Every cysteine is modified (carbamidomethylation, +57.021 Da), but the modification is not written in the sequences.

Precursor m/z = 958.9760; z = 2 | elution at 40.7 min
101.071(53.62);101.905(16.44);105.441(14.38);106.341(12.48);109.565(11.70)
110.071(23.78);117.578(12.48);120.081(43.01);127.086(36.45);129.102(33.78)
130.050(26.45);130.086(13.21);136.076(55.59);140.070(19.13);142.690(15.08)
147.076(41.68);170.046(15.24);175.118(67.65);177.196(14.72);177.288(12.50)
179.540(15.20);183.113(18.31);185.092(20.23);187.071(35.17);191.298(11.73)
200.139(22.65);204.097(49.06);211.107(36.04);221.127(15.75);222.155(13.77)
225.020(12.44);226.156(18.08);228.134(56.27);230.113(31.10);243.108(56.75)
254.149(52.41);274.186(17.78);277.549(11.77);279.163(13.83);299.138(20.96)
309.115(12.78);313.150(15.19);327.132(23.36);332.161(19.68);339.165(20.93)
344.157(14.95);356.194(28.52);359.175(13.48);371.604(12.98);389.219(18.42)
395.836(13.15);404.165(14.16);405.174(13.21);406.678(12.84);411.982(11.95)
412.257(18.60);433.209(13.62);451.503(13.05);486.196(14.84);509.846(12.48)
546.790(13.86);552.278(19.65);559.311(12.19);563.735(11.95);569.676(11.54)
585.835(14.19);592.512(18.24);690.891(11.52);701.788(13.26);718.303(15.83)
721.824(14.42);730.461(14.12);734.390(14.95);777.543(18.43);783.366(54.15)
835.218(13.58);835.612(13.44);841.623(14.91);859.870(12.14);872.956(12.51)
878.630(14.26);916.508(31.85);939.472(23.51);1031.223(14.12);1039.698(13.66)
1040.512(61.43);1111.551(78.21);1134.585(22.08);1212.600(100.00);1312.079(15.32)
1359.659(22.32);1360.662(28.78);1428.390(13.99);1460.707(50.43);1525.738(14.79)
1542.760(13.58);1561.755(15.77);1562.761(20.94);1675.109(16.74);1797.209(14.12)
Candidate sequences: {"LNQTTFTATRPGVYYGQ": "99%"}
Modifications: none | Matched intensity: 44% | Bonds covered: 11 of 16 | From protein: Cytochrome c oxidase subunit 2 (MT-CO2, P00403) | Location: 179-195 | Taxon: Homo sapiens
What each peak is: 101.071: Imm-Q; 120.081: Imm-F; 130.050: y1-17; 136.076: Imm-Y; 147.076: y1; 187.071: y2-17; 200.139: a2; 204.097: y2; 211.107: b2-17; 228.134: b2; 254.149: int(PGV); 339.165: b3-17; 344.157: int(NQT); 356.194: b3; 783.366: y7; 939.472: y8; 1040.512: y9; 1111.551: y10; 1134.585: b10; 1212.600: y11; 1359.659: y12; 1360.662: y12 isotope; 1460.707: y13; 1561.755: y14; 1562.761: y14 isotope

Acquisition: Species of origin: Homo sapiens. Sample details: clinical group: histologically normal; time: adult; material: CD4+ T cells; extract: SDS-PAGE gel protein fractionation; method: gel fractionation, LTQ Orbitrap Velos; fraction: 11. Precursors were fragmented using HCD.